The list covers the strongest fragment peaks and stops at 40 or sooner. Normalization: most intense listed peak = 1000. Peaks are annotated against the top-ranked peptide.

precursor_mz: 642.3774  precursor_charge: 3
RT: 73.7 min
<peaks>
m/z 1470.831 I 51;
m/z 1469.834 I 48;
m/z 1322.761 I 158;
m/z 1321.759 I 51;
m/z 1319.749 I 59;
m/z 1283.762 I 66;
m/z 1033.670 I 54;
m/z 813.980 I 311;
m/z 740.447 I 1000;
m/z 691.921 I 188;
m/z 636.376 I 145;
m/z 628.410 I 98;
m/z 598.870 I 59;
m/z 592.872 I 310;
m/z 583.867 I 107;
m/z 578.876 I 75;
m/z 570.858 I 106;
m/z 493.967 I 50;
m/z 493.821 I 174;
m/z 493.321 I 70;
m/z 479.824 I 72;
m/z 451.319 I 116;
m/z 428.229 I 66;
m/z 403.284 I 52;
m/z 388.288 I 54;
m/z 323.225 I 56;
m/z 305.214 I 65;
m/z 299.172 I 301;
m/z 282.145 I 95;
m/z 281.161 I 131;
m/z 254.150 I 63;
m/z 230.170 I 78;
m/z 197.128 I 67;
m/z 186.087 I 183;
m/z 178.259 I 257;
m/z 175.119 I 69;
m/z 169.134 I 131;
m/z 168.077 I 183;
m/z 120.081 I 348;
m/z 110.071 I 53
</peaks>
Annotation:
y1 +R: 175.12
y4++ +VVK[TMTpro]: 403.28
y6 +VE: 1033.67
y7++ +Y: 598.87
y8 +S: 1283.76
y9++ +V: 691.92
y10++ +P: 740.45
y11++ +F: 813.98
b2 +QG: 186.09
b3 +I: 299.17
b2-H2O: 168.08
b3-H2O: 281.16
b3-NH3: 282.15
b4-H2O: 428.23
precursor-H2O+++: 636.38
int(PV-CO): 169.13
int(PV): 197.13
imm. F: 120.08
intact tag: 305.21
Top candidate: QGIFPVSYVEVVK[TMTpro]R [99%]
Modifications: a TMTpro tag on K13
Calculated monoisotopic mass: 1924.1107 Da
Matched intensity: 63%
Protein's organism: Mus musculus
Residues the ladder does not order: Q1-G2, V9-E10, V11-K13

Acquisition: Sample origin: Mus musculus. Peptides were produced with trypsin as the protease. Peptides were fragmented with HCD and the spectra were recorded on Orbitrap Fusion Lumos.